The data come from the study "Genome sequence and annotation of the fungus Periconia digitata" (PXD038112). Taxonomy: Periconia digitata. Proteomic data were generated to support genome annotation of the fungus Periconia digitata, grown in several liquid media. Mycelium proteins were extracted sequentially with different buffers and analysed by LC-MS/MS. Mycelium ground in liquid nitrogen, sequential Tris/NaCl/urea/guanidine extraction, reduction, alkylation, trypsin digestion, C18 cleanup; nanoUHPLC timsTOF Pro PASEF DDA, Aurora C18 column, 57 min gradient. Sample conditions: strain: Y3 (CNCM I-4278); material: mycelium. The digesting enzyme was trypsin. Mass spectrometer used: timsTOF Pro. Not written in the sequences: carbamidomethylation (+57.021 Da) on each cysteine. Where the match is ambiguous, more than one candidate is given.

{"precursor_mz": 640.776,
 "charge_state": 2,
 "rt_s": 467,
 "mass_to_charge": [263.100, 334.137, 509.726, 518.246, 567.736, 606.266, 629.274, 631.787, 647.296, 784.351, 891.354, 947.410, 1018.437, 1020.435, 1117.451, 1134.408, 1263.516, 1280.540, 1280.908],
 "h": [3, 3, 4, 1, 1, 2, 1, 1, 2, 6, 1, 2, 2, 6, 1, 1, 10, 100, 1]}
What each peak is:
* 518.246 = y(4)
* 647.296 = y(5)
* 784.351 = y(6)
* 947.410 = y(7)
* 1018.437 = y(8)
* 509.726 = y(8)++
* 263.100 = b(2)
* 334.137 = b(3)
* 891.354 = b(7)
* 629.274 = y(5)-H2O
* 1280.540 = precursor
Top candidate: FDAYHEQENK, 99%
Mods: none
Elemental formula: C56H77N15O20
Calculated mass: 1279.5469 Da
Explained intensity: 84%
Bonds covered: 6 of 9
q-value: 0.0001
Protein match: Septin-type G domain-containing protein (PDIGIT_LOCUS218, A0A9W4TZ78)
Taxon: Periconia digitata
Neutral mass: 1279.537 Da
Order taken from the database: F1-D2, E8-K10